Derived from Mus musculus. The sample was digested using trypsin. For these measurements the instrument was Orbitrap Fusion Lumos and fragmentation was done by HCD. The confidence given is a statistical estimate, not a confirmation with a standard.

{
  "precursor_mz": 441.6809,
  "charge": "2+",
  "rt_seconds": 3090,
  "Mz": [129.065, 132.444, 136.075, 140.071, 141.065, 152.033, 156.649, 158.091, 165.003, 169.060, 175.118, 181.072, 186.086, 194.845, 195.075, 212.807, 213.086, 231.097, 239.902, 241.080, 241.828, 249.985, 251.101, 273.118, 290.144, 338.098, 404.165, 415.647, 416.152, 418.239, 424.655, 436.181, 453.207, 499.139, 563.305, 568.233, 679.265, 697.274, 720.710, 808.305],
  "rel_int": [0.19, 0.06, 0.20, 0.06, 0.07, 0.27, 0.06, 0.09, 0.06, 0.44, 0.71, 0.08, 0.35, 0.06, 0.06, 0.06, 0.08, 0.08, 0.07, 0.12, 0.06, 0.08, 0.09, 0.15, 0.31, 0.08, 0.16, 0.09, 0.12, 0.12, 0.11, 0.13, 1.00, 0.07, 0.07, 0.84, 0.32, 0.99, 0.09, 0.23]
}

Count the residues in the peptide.
It has 7 residues.

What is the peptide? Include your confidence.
{"GQEDYDR": "99%"}

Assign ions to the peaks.
136.075,immonium Y
158.091,a2
169.060,b2-NH3
175.118,y1
186.086,b2
273.118,y2-NH3
290.144,y2
404.165,y6-H2O 2+
436.181,y3-NH3
453.207,y3
568.233,y4
679.265,y5-H2O
697.274,y5
808.305,y6-NH3